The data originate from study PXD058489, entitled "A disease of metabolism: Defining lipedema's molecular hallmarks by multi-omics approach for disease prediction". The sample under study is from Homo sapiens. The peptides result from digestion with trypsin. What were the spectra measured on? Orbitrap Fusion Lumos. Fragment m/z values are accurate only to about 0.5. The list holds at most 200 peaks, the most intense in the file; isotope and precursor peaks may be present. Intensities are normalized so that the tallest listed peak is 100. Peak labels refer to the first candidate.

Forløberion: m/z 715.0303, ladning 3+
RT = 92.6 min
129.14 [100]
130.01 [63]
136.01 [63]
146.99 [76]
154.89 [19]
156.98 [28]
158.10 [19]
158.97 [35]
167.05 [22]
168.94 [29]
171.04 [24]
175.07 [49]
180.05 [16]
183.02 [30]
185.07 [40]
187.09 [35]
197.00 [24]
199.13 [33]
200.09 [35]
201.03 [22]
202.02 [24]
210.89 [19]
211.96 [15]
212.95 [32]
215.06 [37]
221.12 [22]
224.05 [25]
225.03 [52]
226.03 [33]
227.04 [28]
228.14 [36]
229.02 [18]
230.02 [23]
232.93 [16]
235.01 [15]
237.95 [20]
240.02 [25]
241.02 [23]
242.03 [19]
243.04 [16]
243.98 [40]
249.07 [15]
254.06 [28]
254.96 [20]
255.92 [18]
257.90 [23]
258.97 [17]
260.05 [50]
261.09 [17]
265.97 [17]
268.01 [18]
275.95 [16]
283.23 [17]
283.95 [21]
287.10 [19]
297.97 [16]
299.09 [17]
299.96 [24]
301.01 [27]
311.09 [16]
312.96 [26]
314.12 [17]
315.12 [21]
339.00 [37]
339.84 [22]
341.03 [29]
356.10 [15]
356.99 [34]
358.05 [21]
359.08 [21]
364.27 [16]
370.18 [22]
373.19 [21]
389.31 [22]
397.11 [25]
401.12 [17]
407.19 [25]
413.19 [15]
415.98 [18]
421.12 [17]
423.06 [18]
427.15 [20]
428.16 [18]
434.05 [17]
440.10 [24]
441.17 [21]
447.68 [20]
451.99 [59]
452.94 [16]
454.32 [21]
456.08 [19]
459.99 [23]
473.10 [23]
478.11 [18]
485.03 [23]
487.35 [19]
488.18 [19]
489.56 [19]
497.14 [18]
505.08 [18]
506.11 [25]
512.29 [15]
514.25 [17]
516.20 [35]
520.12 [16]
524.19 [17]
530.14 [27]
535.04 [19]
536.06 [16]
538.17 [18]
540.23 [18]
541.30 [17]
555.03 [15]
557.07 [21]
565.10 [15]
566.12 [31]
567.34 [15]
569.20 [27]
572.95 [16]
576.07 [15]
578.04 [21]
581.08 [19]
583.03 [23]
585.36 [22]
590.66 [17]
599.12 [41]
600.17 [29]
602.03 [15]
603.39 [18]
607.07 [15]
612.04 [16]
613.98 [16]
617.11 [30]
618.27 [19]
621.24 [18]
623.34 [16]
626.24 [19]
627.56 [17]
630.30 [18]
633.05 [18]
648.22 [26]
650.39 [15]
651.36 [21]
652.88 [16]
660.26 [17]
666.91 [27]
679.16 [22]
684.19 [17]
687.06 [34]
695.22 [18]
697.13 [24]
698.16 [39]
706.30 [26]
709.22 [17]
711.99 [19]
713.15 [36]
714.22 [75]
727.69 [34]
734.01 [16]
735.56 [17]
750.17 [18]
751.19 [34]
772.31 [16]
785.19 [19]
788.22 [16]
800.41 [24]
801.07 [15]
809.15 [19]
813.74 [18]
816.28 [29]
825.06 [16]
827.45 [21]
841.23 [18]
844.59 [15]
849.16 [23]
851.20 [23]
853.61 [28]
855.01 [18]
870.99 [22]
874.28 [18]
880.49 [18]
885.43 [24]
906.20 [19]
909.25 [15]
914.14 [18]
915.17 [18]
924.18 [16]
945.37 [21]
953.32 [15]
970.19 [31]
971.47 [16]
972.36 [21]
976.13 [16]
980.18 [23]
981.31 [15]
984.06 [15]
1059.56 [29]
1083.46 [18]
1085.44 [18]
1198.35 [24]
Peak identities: 146.99 y1, 187.09 y3²⁺, 197.00 a2, 225.03 b2, 260.05 y2, 339.00 b3, 373.19 y3, 451.99 b4, 452.94 b4 isotope, 488.18 y4, 530.14 y9²⁺, 599.12 b5, 651.36 y11²⁺, 772.31 y13²⁺, 816.28 y7, 841.23 b7, 885.43 b15²⁺, 970.19 b8, 1083.46 b9, 1198.35 b10
Suggested sequence: HSNLM[Oxidation]LEELDKAQEDILK at M+1
Confidence in the match: 90%
Other candidates: KEEEQQQHEAGVAPQPPLK, probability 5%
Chemical formula: C91H152N24O33S
Calculated mass: 2141.0674 Da
Bonds covered: 13 of 17
Measured neutral mass: 2142.069 Da (M+1 peak)
Residues whose order the peaks leave open: H1-S2, L6-E7, A12-E14